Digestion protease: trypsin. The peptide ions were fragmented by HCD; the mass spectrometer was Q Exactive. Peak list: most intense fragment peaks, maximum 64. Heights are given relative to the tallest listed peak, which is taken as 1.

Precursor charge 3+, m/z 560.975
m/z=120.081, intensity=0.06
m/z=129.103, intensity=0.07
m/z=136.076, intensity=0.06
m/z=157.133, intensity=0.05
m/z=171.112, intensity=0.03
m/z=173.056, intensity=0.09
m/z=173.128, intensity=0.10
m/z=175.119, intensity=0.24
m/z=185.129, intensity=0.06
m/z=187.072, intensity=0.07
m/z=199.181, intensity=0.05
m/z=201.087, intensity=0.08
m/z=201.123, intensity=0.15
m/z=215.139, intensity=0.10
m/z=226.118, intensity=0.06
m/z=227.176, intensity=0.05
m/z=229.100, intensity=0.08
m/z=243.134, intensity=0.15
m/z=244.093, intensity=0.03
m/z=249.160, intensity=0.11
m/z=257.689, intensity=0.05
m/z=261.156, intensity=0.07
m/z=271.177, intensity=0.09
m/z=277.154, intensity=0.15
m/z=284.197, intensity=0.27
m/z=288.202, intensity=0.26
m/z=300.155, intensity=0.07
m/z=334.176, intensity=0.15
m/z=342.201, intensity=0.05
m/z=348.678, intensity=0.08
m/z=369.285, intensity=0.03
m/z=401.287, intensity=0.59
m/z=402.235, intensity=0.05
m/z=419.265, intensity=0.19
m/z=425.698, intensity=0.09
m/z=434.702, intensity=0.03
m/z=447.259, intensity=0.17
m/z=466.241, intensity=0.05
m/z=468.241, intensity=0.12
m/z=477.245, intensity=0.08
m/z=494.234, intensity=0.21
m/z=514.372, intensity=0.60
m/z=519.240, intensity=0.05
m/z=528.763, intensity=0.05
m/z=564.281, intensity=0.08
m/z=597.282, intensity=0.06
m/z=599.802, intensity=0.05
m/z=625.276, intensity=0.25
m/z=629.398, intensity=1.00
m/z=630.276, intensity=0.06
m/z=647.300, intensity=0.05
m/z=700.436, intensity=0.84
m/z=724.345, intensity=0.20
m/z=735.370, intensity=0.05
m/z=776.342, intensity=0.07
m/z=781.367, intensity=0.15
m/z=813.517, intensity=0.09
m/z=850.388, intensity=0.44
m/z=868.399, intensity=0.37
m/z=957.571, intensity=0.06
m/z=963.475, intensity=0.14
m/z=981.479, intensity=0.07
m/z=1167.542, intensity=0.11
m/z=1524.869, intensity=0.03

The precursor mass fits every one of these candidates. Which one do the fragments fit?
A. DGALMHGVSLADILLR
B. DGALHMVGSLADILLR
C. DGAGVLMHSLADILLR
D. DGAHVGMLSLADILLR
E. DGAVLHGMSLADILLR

Answer: B
Totals of matched b and y ions: 16 for A, 19 for B, 15 for C, 15 for D and 15 for E.

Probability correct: 0.99
Annotation: 157.133 -> int. AL-CO, 173.056 -> b2, 173.128 -> int. SL-CO, 175.119 -> y1, 185.129 -> int. AL, 187.072 -> int. AD, 199.181 -> int. IL-CO, 201.123 -> int. SL, 227.176 -> int. IL, 244.093 -> b3, 257.689 -> y4^2, 271.177 -> y2-NH3, 288.202 -> y2, 300.155 -> int. LAD, 342.201 -> int. DIL, 401.287 -> y3, 425.698 -> b9-H2O^2, 434.702 -> b9^2, 466.241 -> a5, 494.234 -> b5, 514.372 -> y4, 597.282 -> a6, 625.276 -> b6, 629.398 -> y5, 700.436 -> y6, 724.345 -> b7, 781.367 -> b8, 813.517 -> y7, 850.388 -> b9-H2O, 868.399 -> b9, 957.571 -> y9, 963.475 -> b10-H2O, 981.479 -> b10, 1167.542 -> b12